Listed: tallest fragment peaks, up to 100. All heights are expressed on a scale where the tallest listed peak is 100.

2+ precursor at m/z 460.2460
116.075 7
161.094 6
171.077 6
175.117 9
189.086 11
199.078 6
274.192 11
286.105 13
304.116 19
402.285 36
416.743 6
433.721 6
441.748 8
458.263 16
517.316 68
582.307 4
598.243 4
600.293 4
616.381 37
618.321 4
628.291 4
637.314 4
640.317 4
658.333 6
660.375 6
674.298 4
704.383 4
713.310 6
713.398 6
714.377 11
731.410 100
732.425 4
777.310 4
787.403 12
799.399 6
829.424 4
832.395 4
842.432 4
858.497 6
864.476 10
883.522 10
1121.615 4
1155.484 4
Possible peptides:
- STDVDKVR 99%
Chemical formula: C37H66N12O15
Precursor mass error: +0.4 ppm
Intensity explained: 67%
Cleavages seen: 6 of 7
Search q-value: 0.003
Order not shown by the fragments: S1-T2
Assigned peaks: a2 161.09 | b2-H2O 171.08 | y1 175.12 | b2 189.09 | y2 274.19 | b3-H2O 286.11 | b3 304.12 | y3 402.29 | y4 517.32 | y5 616.38 | b6-H2O 628.29 | y6-H2O 713.40 | y6-NH3 714.38 | y6 731.41

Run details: Sample conditions: organism: marine sediment microbial community; material: marine sediment proteome. Proteolysis was carried out with trypsin. The instrument used was TripleTOF 5600.